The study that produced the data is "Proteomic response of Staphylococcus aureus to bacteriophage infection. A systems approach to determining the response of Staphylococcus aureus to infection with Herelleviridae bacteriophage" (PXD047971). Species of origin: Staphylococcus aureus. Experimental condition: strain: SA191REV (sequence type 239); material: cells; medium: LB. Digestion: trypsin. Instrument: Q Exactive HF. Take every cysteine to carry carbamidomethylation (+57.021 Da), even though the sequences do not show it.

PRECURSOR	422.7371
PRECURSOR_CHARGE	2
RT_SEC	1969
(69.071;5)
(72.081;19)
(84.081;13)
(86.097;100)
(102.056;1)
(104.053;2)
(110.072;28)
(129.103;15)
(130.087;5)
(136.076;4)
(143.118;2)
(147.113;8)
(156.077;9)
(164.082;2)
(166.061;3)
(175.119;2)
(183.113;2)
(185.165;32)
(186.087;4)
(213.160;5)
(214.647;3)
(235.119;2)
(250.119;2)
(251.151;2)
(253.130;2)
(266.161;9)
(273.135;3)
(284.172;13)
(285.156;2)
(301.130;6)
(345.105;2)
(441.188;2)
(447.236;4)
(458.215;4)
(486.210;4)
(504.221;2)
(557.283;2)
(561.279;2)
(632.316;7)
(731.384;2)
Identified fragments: 147.113 y1 +K; 284.172 y2 +H; 447.236 y3 +Y; 561.279 y4 +N; 632.316 y5 +A; 731.384 y6 +V; 213.160 b2 +IV; 129.103 y1-18; 130.087 y1-17; 266.161 y2-18; 185.165 a2; 186.087 AN internal; 273.135 YH-28 internal; 285.156 VAN internal; 301.130 YH internal; 486.210 ANYH internal; 72.081 immonium V; 84.081 immonium K-17; 86.097 immonium L/I; 110.072 immonium H; 136.076 immonium Y
Proposed peptide: IVANYHK
Probability: 99%
Modified residues: none
Mass error: -0.8 ppm
Bonds covered: 6 of 6
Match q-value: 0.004
Neutral mass: 843.460 Da
Order not fixed by the main ion series: none